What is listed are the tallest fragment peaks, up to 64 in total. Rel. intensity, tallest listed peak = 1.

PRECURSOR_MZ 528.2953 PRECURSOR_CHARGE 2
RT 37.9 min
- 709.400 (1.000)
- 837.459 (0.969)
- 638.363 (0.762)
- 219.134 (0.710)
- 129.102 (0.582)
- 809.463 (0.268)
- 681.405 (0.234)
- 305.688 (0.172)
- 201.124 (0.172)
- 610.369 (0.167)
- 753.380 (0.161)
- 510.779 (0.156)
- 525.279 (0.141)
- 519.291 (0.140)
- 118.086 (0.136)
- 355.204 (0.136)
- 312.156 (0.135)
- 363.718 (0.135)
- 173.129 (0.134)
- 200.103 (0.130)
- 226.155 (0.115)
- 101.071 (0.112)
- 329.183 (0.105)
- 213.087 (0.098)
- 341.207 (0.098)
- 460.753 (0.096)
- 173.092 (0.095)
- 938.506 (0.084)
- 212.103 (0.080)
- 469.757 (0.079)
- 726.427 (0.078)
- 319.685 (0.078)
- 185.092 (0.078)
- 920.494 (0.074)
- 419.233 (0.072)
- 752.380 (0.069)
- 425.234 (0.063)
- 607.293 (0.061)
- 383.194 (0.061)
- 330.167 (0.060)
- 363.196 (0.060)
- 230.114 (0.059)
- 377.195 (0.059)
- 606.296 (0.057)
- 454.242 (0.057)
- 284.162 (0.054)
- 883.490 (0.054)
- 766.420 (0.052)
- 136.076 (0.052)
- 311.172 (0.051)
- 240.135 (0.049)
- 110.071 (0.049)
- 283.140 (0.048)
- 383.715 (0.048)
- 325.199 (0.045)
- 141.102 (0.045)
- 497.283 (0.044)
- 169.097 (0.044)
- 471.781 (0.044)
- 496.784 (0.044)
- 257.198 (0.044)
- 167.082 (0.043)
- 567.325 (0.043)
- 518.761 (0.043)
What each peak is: 118.086: y1 +V, 219.134: y2 +T, 169.097: b2 +AP, 325.199: b3 +R, 454.242: b4 +E, 525.279: b5 +A, 638.363: b6 +L, 319.685: b6++, 709.400: b7 +A, 355.204: b7++, 837.459: b8 +Q, 419.233: b8++, 938.506: b9 +T, 469.757: b9++, 201.124: y2-H2O, 329.183: y3-H2O, 330.167: y3-NH3, 311.172: b6-NH3++, 920.494: b9-H2O, 460.753: b9-H2O++, 141.102: a2, 497.283: a5, 610.369: a6, 681.405: a7, 809.463: a8, 519.291: p-H2O++, 200.103: int. AQ, 212.103: int. QT-H2O, 230.114: int. QT, 567.325: int. PREAL, 101.071: imm(Q)
Ranking:
1. APREALAQTV	0.99
Elemental formula: C45H78N14O15; Calculated mass: 1054.5771 Da; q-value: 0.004; Taxon: Homo sapiens

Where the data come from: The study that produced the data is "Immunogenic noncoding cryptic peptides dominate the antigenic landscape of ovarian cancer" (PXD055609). Source organism: Homo sapiens. The sample: clinical group: metastatic ovarian cancer; extract: HLA class I immunopeptidome. Which protease was used? None; the peptides were measured undigested. Tandem mass spectra were obtained on Orbitrap Eclipse by means of HCD fragmentation.